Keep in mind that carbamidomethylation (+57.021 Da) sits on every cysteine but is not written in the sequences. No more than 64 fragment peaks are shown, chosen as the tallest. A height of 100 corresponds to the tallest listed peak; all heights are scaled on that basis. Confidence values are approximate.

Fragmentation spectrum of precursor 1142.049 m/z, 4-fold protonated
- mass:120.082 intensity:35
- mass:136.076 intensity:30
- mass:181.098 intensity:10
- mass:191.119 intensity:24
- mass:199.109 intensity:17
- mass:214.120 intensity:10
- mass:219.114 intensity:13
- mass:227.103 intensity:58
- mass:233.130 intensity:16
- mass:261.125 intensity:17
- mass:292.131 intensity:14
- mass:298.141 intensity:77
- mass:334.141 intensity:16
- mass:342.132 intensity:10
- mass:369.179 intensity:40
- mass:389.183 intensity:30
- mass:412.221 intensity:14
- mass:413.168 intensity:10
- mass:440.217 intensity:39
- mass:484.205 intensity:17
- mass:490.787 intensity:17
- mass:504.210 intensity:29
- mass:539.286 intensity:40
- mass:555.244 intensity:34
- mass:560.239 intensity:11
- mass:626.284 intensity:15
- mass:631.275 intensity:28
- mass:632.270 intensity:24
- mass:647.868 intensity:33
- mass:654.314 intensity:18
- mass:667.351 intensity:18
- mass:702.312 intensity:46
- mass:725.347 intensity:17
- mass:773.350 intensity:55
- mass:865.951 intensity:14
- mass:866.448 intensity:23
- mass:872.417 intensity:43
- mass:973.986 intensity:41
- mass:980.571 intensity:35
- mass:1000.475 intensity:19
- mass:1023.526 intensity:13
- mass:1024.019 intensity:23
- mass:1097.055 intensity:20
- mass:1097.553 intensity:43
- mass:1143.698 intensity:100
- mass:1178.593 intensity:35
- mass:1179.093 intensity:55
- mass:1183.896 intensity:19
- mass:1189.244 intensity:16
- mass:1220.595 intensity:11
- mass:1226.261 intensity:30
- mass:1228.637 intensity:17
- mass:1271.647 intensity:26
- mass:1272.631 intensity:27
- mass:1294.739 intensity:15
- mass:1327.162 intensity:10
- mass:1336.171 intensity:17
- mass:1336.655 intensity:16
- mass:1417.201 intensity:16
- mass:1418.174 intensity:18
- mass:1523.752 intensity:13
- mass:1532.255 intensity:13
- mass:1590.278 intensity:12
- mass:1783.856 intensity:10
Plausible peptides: {"AFDPEAAAVQPYQDQTYQSVYFVSESFSDAKDKLRSYASR": "90%"}
Mods: none
Formula: C204H298N52O68
Calculated monoisotopic mass: 4564.1459 Da
Explained intensity: 65%
Cleavages seen: 17 of 39
Source protein: Tyrosine 3-monooxygenase (TH, P07101)
Position in protein: 442-481
Species: Homo sapiens
Precursor neutral mass: 4564.167 Da
Fragment annotation:
mz,ion
120.08,Imm-F
136.08,Imm-Y
191.12,a2
214.12,AAA internal
219.11,b2
298.14,PEA internal
334.14,b3
342.13,DPE internal
369.18,PEAA internal
389.18,QPY internal
413.17,DPEA internal
440.22,PEAAA internal
490.79,y8++
504.21,PYQD internal
539.29,PEAAAV internal
560.24,b5
631.28,b6
632.27,PYQDQ internal
647.87,y11++
702.31,b7
773.35,b8
865.95,y15++
866.45,y15++ 13C
872.42,b9
973.99,y17++
980.57,y8
1000.48,b10
1023.53,y18++
1024.02,y18++ 13C
1097.06,y19++
1097.55,y19++ 13C
1178.59,y20++
1179.09,y20++ 13C
1189.24,y30+++
1271.65,y22++
1294.74,y11
1327.16,y23-NH3++
1417.20,y24++

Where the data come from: Biological source: Homo sapiens. Peptides were produced with trypsin as the protease. Fragmentation used: HCD.